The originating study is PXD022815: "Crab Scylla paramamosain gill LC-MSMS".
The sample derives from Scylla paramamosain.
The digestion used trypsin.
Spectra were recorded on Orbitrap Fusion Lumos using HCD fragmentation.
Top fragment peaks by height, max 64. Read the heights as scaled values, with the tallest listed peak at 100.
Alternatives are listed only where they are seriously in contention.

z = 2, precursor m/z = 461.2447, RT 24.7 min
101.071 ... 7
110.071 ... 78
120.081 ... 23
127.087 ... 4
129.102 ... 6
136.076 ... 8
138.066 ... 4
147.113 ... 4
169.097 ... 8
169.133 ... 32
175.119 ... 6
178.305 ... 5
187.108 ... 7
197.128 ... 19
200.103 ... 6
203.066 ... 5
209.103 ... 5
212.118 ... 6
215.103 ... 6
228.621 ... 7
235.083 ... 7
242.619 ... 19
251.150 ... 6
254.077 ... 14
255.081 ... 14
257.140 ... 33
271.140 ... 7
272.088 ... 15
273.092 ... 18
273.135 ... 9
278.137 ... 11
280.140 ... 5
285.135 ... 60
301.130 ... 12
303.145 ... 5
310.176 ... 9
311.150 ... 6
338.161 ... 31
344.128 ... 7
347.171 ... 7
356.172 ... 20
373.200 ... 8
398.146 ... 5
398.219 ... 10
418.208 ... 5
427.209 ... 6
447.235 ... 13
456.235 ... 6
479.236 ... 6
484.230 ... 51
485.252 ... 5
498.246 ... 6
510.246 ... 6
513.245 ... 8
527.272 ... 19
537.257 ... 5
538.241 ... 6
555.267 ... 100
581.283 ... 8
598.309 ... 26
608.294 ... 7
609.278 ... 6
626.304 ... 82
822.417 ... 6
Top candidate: VDFLHYK
Match probability: 65%
Annotation:
* 110.071 = H immonium
* 120.081 = F immonium
* 447.235 = y3
* 310.176 = y2
* 136.076 = Y immonium
* 187.108 = a2
* 215.103 = b2
* 822.417 = y6
* 129.102 = y1-H2O
* 147.113 = y1